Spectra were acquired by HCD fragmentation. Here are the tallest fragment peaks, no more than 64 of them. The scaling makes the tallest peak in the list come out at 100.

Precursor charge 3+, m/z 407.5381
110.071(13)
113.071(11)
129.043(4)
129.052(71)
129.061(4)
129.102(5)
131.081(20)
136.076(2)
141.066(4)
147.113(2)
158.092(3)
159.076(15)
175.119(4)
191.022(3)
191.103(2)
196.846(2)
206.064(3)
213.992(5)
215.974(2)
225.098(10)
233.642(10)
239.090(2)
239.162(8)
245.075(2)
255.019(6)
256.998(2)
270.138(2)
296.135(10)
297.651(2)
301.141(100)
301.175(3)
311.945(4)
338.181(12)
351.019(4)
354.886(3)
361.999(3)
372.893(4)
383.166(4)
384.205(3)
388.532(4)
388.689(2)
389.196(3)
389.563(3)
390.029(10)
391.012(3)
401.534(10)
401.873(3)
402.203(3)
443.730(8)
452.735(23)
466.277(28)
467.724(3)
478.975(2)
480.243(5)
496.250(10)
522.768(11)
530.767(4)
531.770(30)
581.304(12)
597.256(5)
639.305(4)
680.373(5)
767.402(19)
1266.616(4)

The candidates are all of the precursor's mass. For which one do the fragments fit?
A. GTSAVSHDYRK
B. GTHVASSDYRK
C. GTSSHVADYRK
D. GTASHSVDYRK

(D)
The matched b and y ions number 7 for A, 7 for B, 6 for C and 11 for D.

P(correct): 0.99
Peak identities:
147.113: y1
466.277: y3
233.642: y3 2+
581.304: y4
680.373: y5
767.402: y6
384.205: y6 2+
452.735: y7 2+
496.250: y8 2+
531.770: y9 2+
388.532: y10 3+
159.076: b2
129.102: y1-H2O
443.730: y7-H2O 2+
522.768: y9-H2O 2+
141.066: b2-H2O
131.081: a2
401.534: p-H2O 3+
296.135: int(ASH)
383.166: int(ASHS)
110.071: imm(H)
136.076: imm(Y)